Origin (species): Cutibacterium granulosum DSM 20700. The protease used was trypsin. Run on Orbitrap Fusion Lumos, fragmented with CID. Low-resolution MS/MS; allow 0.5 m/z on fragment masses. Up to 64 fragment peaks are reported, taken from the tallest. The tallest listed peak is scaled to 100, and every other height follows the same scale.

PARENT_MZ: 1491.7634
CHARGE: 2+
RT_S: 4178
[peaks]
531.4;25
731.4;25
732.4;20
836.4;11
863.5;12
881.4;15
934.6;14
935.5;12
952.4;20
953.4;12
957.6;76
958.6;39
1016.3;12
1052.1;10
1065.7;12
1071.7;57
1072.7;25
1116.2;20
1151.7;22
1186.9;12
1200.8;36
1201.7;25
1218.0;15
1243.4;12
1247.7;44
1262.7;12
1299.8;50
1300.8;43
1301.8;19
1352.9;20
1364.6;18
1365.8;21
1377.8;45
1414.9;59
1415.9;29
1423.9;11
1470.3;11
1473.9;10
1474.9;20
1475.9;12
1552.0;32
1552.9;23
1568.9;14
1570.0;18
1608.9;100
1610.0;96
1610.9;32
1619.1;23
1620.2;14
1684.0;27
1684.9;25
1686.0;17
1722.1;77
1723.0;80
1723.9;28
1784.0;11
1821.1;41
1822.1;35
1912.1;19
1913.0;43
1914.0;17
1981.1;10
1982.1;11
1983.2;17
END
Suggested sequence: MFGFQAAGAAPLVLGHDVENPETVATAIR, 0.99
Mods: none; Chemical formula: C133H208N36O40S; Monoisotopic mass: 2981.5069 Da; Precursor mass error: +1.8 ppm
Fragment annotation: y5 = 531.4; y7 = 731.4; b9-H2O = 863.5; b9 = 881.4; b10-H2O = 934.6; b10 = 952.4; b10 isotope = 953.4; y9 = 957.6; y9 isotope = 958.6; y19^2+ = 1016.3; y10 = 1071.7; y10 isotope = 1072.7; y24^2+ = 1186.9; y11 = 1200.8; y11 isotope = 1201.7; y12 = 1299.8; y12 isotope = 1300.8; y27^2+ = 1352.9; y13 = 1414.9; y13 isotope = 1415.9; y14 = 1552.0; y14 isotope = 1552.9; b16 = 1568.9; y15 = 1608.9; y15 isotope = 1610.0; b17 = 1684.0; b17 isotope = 1684.9; y16 = 1722.1; y16 isotope = 1723.0; y17 = 1821.1; y17 isotope = 1822.1; b19 = 1912.1